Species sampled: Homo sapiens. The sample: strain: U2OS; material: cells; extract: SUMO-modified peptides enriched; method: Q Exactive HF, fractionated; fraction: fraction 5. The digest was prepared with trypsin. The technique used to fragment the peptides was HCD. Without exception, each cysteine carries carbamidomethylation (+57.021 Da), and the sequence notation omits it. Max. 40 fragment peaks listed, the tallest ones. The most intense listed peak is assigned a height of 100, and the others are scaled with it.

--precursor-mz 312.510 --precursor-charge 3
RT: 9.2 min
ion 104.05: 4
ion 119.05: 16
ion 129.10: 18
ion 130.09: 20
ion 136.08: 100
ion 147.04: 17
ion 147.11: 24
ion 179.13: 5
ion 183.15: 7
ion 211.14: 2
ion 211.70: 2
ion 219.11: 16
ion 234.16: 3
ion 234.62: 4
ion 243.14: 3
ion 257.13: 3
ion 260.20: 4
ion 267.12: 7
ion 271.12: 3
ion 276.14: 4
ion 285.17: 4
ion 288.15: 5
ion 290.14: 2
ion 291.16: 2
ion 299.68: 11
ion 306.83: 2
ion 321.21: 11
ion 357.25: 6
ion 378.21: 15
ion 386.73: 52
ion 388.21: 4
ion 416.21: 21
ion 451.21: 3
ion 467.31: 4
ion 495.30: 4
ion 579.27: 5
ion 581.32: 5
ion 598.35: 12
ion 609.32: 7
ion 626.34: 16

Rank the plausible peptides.
1. YMRQPIK 0.99

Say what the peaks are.
147.11 → y1
260.20 → y2
357.25 → y3
179.13 → y3²⁺
321.21 → y5²⁺
386.73 → y6²⁺
451.21 → b3
579.27 → b4
290.14 → b4²⁺
129.10 → y1-H2O
130.09 → y1-NH3
378.21 → y6-NH3²⁺
267.12 → a2
306.83 → p-NH3³⁺
183.15 → PI-CO internal
211.14 → PI internal
285.17 → RQ internal
288.15 → MR internal
416.21 → MRQ internal
495.30 → RQPI internal
104.05 → imm M
136.08 → imm Y